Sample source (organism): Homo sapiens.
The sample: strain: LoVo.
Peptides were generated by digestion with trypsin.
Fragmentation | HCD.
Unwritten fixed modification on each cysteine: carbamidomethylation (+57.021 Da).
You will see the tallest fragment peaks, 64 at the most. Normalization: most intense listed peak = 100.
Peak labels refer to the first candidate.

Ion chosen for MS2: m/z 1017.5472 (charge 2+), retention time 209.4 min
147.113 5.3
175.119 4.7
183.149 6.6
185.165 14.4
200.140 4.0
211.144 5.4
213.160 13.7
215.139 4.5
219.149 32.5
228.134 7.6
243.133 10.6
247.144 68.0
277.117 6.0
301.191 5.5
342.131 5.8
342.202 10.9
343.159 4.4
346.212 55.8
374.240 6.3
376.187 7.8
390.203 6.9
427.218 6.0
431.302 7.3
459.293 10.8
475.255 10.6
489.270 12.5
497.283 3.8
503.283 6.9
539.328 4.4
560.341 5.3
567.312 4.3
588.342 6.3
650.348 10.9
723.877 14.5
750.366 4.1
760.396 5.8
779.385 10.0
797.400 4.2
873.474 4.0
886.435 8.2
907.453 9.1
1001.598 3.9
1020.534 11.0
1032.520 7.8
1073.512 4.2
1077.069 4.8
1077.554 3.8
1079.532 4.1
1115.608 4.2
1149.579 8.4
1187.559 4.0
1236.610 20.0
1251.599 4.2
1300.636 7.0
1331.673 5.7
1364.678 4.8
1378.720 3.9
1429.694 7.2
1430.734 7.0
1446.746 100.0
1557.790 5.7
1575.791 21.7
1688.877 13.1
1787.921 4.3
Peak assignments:
mz,ion
147.113,y1
183.149,PI-CO internal
185.165,VI-CO internal
200.140,NI-CO internal
211.144,PI internal
213.160,VI internal
215.139,IE-CO internal
219.149,a2
228.134,NI internal
243.133,IE internal
247.144,b2
277.117,EF internal
342.202,VIE internal
346.212,b3
374.240,y3
427.218,EPIS internal
431.302,a4
459.293,b4
503.283,y4
560.341,a5
588.342,b5
650.348,y5
723.877,y12++
779.385,y6
907.453,y7
1020.534,y8
1149.579,y9
1236.610,y10
1331.673,y11-H2O
1446.746,y12
1557.790,y13-H2O
1575.791,y13
1688.877,y14
1787.921,y15
Peptide: FVVIEPISELQEFENIK - high, 99%
Formula: C95H148N20O29 | Monoisotopic mass: 2033.0721 Da | Matched intensity: 76% | Measured neutral mass: 2033.080 Da | Stretches of unproven order: F1-V2, P6-I7, N15-I16